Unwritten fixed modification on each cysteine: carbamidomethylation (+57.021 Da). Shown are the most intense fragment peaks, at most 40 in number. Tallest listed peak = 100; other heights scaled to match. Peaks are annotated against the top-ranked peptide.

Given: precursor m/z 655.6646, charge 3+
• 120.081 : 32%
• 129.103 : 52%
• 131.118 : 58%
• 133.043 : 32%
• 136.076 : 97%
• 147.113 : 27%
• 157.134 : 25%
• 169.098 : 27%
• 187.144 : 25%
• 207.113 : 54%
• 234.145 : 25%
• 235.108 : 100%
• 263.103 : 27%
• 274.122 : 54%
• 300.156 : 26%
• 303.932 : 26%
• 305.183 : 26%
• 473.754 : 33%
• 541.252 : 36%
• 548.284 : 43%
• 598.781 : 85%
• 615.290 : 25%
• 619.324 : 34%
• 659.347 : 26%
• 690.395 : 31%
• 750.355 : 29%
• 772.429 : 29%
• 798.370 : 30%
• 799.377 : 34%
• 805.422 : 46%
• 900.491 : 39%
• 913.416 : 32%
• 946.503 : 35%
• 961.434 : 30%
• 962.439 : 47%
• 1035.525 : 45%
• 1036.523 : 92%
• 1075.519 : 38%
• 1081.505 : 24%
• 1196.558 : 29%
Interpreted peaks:
805.422 y7+
548.284 y4+
900.491 y8-H2O+
619.324 y5+
120.081 imm. F
615.290 b11-H2O++
ID: EEWHGHVTALSVAPEFR (toss-up, 60%); none of these (toss-up, 40%)

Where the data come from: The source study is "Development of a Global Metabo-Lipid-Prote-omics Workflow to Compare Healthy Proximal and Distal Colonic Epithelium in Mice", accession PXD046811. Derived from Mus musculus. The sample: genotype: wild type; health: healthy. Digestion protease: trypsin. Instrument: Q Exactive HF-X; fragmentation: HCD.